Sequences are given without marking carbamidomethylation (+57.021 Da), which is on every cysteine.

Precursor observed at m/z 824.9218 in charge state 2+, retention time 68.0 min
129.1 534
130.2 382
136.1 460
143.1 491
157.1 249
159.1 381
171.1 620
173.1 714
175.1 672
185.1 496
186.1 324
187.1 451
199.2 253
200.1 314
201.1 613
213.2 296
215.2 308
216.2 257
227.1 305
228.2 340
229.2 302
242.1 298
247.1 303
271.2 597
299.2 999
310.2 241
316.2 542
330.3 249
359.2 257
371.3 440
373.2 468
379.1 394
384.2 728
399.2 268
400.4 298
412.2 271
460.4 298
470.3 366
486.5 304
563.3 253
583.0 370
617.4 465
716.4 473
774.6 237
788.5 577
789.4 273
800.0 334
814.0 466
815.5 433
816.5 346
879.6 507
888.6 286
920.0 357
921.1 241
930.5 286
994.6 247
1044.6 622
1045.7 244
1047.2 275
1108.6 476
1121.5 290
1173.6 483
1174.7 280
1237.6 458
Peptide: LGAGIENDYVM[+15.9949]VRPV
Estimated confidence: 99%
Monoisotopic mass: 1647.8290 Da
Explained intensity: 30%
Cleavages seen: 12 of 14
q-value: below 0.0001
Protein: GCN5-related N-acetyltransferase (MSMEI_2720, I7FKA4)
Protein's organism: Mycolicibacterium smegmatis
Assigned peaks: 215.2 y2 +PV | 371.3 y3 +R | 470.3 y4 +V | 617.4 y5 +M[+15.9949] | 716.4 y6 +V | 879.6 y7 +Y | 994.6 y8 +D | 1108.6 y9 +N | 1237.6 y10 +E | 171.1 b2 +LG | 242.1 b3 +A | 299.2 b4 +G | 412.2 b5 +I | 143.1 a2 | 384.2 a5 | 136.1 Y immonium

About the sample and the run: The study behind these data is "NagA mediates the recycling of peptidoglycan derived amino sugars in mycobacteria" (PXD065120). Species of origin: Mycolicibacterium smegmatis. The sample was digested using trypsin. Instrument for these spectra: Orbitrap Fusion. Fragment masses are of low resolution, good to about 0.5 m/z.